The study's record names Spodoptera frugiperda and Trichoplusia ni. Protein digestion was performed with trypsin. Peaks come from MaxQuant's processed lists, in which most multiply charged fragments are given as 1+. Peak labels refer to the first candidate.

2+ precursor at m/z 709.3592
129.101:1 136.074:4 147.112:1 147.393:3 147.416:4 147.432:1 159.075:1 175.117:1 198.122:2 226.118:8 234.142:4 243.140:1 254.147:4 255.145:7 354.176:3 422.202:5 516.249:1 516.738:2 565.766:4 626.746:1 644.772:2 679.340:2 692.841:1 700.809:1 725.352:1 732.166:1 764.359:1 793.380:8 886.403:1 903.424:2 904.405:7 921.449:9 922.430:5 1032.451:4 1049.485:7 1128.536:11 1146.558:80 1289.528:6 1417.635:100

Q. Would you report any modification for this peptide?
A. Modifications to report: none.

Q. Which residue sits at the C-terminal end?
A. That is lysine (K).

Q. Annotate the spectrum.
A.
129.101 → y1-H2O
147.112 → y1
159.075 → b2
198.122 → PQ-CO internal
226.118 → PQ internal
234.142 → y2
254.147 → b3-H2O
354.176 → PQQ internal
422.202 → y4
516.249 → y10-H2O++
516.738 → y10-NH3++
679.340 → y7
793.380 → y8
903.424 → y9-H2O
904.405 → y9-NH3
921.449 → y9
1032.451 → y10-NH3
1049.485 → y10
1128.536 → y11-H2O
1146.558 → y11

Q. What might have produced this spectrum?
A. GTIPQQNSGIGMSK 0.99

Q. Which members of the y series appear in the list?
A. y1, y2, y4, y7, y8, y9, y10 and y11.

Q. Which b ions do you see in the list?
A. b2.

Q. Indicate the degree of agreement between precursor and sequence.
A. theoretical_mz=709.3588; error=+0.5 ppm.

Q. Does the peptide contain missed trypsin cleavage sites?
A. The peptide contains none.